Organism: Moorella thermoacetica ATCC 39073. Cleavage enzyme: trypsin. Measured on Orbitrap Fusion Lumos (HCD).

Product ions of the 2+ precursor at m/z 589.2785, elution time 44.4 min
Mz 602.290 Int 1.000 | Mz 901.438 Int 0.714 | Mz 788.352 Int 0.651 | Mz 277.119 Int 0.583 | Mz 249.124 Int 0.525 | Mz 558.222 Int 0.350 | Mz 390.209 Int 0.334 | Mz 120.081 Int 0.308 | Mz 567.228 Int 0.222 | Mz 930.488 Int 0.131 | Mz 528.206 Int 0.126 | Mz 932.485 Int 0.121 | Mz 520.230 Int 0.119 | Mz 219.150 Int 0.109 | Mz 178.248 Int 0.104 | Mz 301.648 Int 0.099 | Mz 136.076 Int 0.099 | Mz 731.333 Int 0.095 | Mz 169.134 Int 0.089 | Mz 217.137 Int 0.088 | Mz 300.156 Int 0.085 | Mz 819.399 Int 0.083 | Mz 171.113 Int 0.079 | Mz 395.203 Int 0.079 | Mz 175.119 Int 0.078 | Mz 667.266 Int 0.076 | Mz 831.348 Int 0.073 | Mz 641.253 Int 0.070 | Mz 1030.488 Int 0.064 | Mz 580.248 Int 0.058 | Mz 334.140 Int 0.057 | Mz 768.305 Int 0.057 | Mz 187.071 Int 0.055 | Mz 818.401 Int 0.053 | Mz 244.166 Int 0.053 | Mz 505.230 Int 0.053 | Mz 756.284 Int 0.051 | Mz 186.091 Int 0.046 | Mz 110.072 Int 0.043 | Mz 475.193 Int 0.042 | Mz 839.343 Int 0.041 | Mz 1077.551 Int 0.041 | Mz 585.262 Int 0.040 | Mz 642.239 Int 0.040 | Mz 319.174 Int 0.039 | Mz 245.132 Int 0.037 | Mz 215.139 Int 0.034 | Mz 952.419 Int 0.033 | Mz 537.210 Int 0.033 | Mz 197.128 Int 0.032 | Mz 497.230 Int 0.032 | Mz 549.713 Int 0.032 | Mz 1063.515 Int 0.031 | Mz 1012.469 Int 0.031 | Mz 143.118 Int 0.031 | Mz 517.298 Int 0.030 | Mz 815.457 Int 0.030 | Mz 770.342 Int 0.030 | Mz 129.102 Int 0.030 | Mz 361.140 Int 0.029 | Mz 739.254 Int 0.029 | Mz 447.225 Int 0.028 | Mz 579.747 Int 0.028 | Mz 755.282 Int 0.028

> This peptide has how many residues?
The peptide has 11 residues.

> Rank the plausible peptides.
FELGEPDASGR
Confidence: very high, 99%

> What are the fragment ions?
120.081: imm(F), 143.118: int LG-CO, 171.113: int LG, 175.119: y1, 187.071: int GE, 249.124: a2, 277.119: b2, 300.156: int ELG, 301.648: y6(2+), 319.174: y3, 447.225: b4, 585.262: y6-NH3, 602.290: y6, 731.333: y7, 770.342: b7-H2O, 788.352: b7, 901.438: y9, 1012.469: y10-H2O, 1030.488: y10

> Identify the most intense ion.
The peak at m/z 602.290 is y6: the last 6 residues (PDASGR), charge 1+.

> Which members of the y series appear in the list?
y1, y3, y6, y7, y9 and y10.

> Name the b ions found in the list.
b2, b4 and b7.